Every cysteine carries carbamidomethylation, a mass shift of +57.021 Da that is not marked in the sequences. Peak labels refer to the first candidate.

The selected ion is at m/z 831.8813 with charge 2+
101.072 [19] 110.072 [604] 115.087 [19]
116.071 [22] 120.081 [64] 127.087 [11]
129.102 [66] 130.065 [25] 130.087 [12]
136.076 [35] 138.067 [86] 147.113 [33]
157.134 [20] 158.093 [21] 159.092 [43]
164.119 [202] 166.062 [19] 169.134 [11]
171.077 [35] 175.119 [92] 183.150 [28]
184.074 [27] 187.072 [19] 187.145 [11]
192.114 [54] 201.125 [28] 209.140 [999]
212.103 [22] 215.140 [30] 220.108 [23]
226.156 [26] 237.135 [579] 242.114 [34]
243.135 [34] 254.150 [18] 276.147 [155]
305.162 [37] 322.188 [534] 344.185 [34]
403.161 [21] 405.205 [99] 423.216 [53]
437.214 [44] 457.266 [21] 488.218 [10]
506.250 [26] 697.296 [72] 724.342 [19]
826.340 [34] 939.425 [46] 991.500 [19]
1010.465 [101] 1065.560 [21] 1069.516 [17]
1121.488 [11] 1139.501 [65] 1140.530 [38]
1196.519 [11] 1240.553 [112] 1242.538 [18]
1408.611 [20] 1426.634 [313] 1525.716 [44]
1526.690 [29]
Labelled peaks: {"175.119": "y1", "322.188": "y2", "437.214": "y3", "697.296": "y5", "826.340": "y6", "939.425": "y7", "1010.465": "y8", "1139.501": "y9", "1240.553": "y10", "1426.634": "y11", "237.135": "b2", "423.216": "b3", "724.342": "b6", "158.093": "y1-NH3", "305.162": "y2-NH3", "1121.488": "y9-H2O", "1408.611": "y11-H2O", "405.205": "b3-H2O", "506.250": "b4-H2O", "209.140": "a2", "215.140": "internal-LE-CO", "243.135": "internal-LE", "488.218": "internal-WTEA", "110.072": "immonium H", "120.081": "immonium F", "159.092": "immonium W"}
Shortlist:
1. HVWTEALEMEDFR, probability 0.99
Mods: none
Theoretical neutral mass: 1661.7508 Da
Precursor error: -1.6 ppm
Matched intensity: 75%
Protein match: 26S proteasome regulatory subunit RPN11 (rpn-11, Q7SEB1)
Measured neutral mass: 1661.748 Da
Residues whose order the peaks leave open: H1-V2, M9-E10

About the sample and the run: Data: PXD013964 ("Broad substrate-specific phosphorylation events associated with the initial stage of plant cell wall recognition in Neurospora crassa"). Organism: Neurospora crassa. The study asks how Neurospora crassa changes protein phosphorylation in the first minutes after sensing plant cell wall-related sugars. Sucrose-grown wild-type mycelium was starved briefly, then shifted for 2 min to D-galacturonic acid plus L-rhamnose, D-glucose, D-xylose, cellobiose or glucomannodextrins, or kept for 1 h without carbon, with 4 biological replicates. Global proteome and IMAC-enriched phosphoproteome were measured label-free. Recorded for this sample: strain: FGSC 2489; genotype: wild type; medium: Vogel's salts, pre-grown on 2% sucrose; treatment: D-xylose; dose: 2 mM; time: 2 minute. Digested with trypsin. Acquisition instrument: Q Exactive.